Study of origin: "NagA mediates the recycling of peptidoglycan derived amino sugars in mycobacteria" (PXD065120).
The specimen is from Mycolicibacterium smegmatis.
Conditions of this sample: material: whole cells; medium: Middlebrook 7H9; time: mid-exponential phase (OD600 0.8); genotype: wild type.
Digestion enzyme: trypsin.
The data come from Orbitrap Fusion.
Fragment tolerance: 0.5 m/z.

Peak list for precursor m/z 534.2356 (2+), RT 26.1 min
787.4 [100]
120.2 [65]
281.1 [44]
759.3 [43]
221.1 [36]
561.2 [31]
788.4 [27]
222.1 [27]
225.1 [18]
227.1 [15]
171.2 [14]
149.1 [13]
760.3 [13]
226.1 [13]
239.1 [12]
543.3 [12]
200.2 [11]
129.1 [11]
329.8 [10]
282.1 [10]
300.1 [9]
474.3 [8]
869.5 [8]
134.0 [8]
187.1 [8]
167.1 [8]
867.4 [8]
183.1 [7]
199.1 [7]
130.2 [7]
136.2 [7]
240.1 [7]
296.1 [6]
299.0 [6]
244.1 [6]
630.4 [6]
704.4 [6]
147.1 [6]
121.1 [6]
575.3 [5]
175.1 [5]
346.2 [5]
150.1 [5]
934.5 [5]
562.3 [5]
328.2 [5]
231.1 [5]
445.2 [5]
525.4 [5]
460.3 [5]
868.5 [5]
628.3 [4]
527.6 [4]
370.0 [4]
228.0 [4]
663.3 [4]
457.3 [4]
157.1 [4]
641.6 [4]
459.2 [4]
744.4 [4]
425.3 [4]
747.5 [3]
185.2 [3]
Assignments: 134.0 [y1] | 281.1 [y2] | 244.1 [b2] | 474.3 [b4] | 561.2 [b5] | 329.8 [b6++] | 787.4 [b7] | 934.5 [b8] | 227.1 [b2-NH3] | 328.2 [b3-NH3] | 457.3 [b4-NH3] | 543.3 [b5-H2O] | 630.4 [a6] | 759.3 [a7] | 525.4 [prec-H2O++] | 120.2 [F immonium] | 562.3 [b5 isotope] | 788.4 [b7 isotope]
Peptide matches: {"SRTESPEFD": "almost certain, 99%"}
Modified residues: none; Chemical formula: C44H66N12O19; Monoisotopic mass: 1066.4567 Da; Precursor error: -0.1 ppm; Intensity explained: 52%; Bonds covered: 6 of 8; Precursor neutral mass: 1066.457 Da; Order not shown by the fragments: S1-R2, T3-E4